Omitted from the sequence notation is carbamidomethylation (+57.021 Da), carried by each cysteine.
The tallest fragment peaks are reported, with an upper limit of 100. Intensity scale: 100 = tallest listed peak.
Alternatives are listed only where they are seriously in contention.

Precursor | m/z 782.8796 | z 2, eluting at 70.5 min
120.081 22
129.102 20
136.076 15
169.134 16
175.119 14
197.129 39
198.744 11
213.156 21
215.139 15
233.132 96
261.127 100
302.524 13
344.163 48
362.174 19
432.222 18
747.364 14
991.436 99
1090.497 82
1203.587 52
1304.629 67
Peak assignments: b2 (261.127) | y8 (991.436) | a2 (233.132) | y9 (1090.497) | y11 (1304.629) | y10 (1203.587) | b3-H2O (344.163) | b2-CH4SO (197.129) | b3 (362.174) | y3 (432.222) | LT internal (215.139) | y1 (175.119) | y6 (747.364)
Proposed sequence: M[+15.9949]LTLVDELSDQER, secure, 99%
Mods: oxidation on M1 | Elemental formula: C64H109N17O26S | Matched intensity: 85% | Cleavages seen: 7 of 12 | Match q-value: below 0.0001 | Observed mass: 1563.745 Da

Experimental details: The sample was obtained from Microbacterium sp. Recorded for this sample: strain: HG3. Enzyme used for proteolysis: trypsin. Acquired on Q Exactive HF.